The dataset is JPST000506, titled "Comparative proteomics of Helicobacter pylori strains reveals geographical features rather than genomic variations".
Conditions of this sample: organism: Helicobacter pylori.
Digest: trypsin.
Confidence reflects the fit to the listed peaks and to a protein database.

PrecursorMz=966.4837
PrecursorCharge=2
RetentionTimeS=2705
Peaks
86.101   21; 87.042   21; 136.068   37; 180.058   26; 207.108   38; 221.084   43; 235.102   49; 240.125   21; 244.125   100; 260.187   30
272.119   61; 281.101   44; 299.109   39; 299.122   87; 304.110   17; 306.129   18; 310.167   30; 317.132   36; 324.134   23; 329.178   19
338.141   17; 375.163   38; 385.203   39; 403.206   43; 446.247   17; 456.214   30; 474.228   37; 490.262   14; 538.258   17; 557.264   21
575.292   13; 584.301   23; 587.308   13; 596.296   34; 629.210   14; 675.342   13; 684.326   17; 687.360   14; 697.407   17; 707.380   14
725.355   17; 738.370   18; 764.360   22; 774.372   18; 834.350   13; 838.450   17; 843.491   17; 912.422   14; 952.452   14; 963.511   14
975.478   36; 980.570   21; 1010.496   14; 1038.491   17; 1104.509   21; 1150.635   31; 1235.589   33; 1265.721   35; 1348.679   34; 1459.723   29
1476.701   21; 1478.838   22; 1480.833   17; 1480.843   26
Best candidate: [Carbamidomethyl]-DVLAQLMEHLETGQYK, probability 55% / D[Carbamidomethyl]VLAQLMEHLETGQYK, probability 15%
Interpreted peaks under the best match: y2 at 310.17, y5 at 596.30, y6 at 725.36, y7 at 838.45, y8 at 975.48, y9 at 1104.51, y10 at 1235.59, y11 at 1348.68, y12 at 1476.70, y13(2+) at 774.37, b2 at 272.12, b3 at 385.20, b5 at 584.30, b6 at 697.41, y12-17 at 1459.72, a2 at 244.13